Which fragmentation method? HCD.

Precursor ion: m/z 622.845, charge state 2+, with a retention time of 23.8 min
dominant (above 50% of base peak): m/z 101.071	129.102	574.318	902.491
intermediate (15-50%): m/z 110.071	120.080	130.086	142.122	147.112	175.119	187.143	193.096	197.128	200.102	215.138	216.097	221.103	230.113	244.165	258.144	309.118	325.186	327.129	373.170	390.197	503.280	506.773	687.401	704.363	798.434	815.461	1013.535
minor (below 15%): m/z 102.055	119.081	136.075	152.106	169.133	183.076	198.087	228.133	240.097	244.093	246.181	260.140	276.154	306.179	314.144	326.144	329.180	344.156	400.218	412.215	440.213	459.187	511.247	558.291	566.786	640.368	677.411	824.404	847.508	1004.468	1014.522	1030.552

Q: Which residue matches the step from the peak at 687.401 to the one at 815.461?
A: A difference of 128.060 is observed; it matches glutamine (Q), residue mass 128.059.

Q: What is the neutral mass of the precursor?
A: 1243.675 Da [(m/z − 1.00728) × 2].

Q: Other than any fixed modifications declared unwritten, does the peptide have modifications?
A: No modification to report.

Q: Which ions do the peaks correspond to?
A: 129.10: y1-H2O, 574.32: y5, 902.49: y8, 101.07: immonium Q, 390.20: y3, 187.14: a2, 687.40: y6, 147.11: y1, 503.28: y4, 197.13: b2-H2O, 506.77: y9-H2O++, 230.11: int. TQ, 215.14: b2, 216.10: int. QS, 373.17: y3-NH3, 815.46: y7, 130.09: y1-NH3, 798.43: y7-NH3, 258.14: y2-H2O, 325.19: b3-H2O, 228.13: int. LN, 1030.55: y9, 276.15: y2, 400.22: int. SQIA, 329.18: int. SQI, 198.09: int. QS-H2O, 344.16: int. QSQ, 412.22: b4-H2O, 102.06: immonium E, 558.29: b5, 326.14: int. QSQ-H2O, 244.09: int. NE

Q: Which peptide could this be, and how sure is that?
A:
* LTQSQIALNEK, probability 0.99

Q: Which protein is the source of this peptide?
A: Eukaryotic translation initiation factor 3 subunit F (EIF3F, O00303), residues 343 to 353.

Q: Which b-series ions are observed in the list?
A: b2 and b5.

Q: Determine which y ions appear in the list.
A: y1, y2, y3, y4, y5, y6, y7, y8 and y9.

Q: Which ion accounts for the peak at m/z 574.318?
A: The ion observed at m/z 574.318 is y5. It represents the last 5 residues (ALNEK), charge 1+.